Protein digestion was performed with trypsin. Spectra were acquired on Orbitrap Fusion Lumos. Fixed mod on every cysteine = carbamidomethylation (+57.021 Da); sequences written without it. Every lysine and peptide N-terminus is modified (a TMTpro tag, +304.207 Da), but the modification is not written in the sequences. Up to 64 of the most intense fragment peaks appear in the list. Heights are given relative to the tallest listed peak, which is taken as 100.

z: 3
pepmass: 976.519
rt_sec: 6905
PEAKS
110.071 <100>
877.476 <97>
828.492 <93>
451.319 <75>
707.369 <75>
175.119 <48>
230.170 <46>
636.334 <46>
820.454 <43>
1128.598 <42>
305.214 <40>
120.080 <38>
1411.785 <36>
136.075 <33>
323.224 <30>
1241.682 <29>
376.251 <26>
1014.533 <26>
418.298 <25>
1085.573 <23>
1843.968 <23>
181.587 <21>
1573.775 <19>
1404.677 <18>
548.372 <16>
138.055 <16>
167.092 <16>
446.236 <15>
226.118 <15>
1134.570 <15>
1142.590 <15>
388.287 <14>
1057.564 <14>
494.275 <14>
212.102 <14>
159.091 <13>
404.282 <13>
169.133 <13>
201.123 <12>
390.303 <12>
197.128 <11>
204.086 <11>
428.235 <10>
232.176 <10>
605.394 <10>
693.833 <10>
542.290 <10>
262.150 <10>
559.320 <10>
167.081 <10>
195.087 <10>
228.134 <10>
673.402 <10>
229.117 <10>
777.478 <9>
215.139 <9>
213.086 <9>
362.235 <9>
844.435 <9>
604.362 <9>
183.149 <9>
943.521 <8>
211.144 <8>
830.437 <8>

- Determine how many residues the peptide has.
  Residue count: 26.

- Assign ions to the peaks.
  175.119 is y1+, 446.236 is y4+, 559.320 is y5+, 828.492 is y8+, 943.521 is y9+, 1057.564 is y10+, 1128.598 is y11+, 1241.682 is y12+, 1411.785 is y14+, 376.251 is b1+, 636.334 is b3+, 707.369 is b4+, 820.454 is b5+, 877.476 is b6+, 1014.533 is b7+, 1085.573 is b8+, 1142.590 is b9+, 1573.775 is b13+, 542.290 is y5-NH3+, 167.092 is int. GH-CO, 195.087 is int. GH, 110.071 is imm. H, 305.214 is cleaved tag

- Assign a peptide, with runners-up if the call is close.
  {"AMEAIGHAGTCLGILANDGVLLAAER": 0.99}

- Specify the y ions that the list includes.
  y1, y4, y5, y8, y9, y10, y11, y12 and y14.

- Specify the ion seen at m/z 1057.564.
  m/z 1057.564 represents y10+, namely the last 10 residues (NDGVLLAAER), charge 1+.

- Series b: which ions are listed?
  b1, b3, b4, b5, b6, b7, b8, b9 and b13.